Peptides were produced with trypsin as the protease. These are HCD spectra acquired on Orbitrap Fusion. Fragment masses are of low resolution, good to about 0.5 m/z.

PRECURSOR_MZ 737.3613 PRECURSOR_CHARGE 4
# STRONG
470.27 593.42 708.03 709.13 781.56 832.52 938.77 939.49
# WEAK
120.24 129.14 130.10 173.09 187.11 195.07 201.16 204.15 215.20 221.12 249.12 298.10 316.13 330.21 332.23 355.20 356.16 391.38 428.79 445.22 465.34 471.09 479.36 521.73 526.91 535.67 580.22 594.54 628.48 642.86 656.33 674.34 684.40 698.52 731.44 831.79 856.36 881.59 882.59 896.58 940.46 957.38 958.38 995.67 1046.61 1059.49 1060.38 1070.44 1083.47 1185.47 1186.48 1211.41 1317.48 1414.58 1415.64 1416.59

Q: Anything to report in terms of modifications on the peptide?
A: Nope.

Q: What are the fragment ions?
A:
| m/z | ion |
|---|---|
| 204.15 | y2+ |
| 332.23 | y3+ |
| 445.22 | y4+ |
| 896.58 | y8+ |
| 1059.49 | y9+ |
| 1317.48 | y11+ |
| 1414.58 | y12+ |
| 708.03 | y12++ |
| 781.56 | y13++ |
| 831.79 | y14++ |
| 881.59 | y15++ |
| 938.77 | y16++ |
| 995.67 | y17++ |
| 195.07 | b2+ |
| 580.22 | b6+ |
| 355.20 | b7++ |
| 856.36 | b8+ |
| 428.79 | b8++ |
| 957.38 | b9+ |
| 479.36 | b9++ |
| 1070.44 | b10+ |
| 535.67 | b10++ |
| 1185.47 | b11+ |
| 593.42 | b11++ |
| 642.86 | b12++ |
| 129.14 | y1-H2O+ |
| 187.11 | y2-NH3+ |
| 120.24 | Imm-F |
| 1186.48 | b11+ 13C |
| 1415.64 | y12+ 13C |

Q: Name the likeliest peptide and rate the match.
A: GHKAGEEFTIDVTFPEEYHAENLKGK
P(correct): 0.99